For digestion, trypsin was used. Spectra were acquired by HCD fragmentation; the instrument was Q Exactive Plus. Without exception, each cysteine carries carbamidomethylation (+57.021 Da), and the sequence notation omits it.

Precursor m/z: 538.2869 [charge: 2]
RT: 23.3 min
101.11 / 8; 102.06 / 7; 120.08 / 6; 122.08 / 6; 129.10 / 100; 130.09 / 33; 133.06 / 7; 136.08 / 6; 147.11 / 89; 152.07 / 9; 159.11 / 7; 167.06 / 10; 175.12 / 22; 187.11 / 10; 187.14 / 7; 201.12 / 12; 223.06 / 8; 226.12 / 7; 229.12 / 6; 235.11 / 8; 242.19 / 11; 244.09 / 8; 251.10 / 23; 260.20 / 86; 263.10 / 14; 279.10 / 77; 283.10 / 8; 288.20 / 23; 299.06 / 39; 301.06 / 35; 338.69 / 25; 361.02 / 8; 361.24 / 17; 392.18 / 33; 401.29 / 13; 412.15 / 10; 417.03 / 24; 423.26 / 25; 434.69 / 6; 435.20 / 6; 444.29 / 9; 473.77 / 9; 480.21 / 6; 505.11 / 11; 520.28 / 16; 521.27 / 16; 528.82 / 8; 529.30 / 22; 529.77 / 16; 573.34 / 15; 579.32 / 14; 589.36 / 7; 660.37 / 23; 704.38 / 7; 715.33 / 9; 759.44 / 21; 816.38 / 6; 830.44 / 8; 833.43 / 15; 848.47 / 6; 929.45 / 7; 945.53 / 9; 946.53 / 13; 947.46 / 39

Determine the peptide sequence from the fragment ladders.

Precursor record: m/z 538.2869 | charge 2+ | neutral mass 1074.559 Da.

y series, read from the C-terminus, starting from water plus a proton (19.018):
y1 147.11: +128.09 = K
y2 260.20: +113.09 = L/I
y3 361.24: +101.04 = T
y5 589.36: +228.12 = a gap that could be D + L/I, or E + V
y6 704.38: +115.02 = D
y7 833.43: +129.05 = E
y8 947.46: +114.03 = N
Intact peptide (MH+) less the final y ion: 128.11 = K

Here is the b series, read from the N-terminus and starting from a proton (1.007):
b? 715.33: +714.32 = a gap, left open
b? 816.38: +101.05 = T
b? 929.45: +113.07 = L/I
The gap from the last b ion to the whole peptide (MH+, less water) is 128.11, which corresponds to K

That gives KNED[228.12]TLK; these steps do not settle the rest. L stands for leucine or isoleucine, which have the same mass.

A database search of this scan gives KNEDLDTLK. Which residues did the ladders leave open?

228.12 = LD (calculated 228.111)
The peptide's calculated mass is 1074.556 Da.

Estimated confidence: secure
Peak labels: 147.11 -> y1, 260.20 -> y2, 361.24 -> y3, 589.36 -> y5, 704.38 -> y6, 833.43 -> y7, 947.46 -> y8, 715.33 -> b6, 816.38 -> b7, 929.45 -> b8, 129.10 -> y1-H2O, 130.09 -> y1-NH3, 242.19 -> y2-H2O, 226.12 -> b2-NH3, 235.11 -> b4-H2O 2+, 101.11 -> a1, 529.77 -> precursor-NH3 2+, 102.06 -> E immonium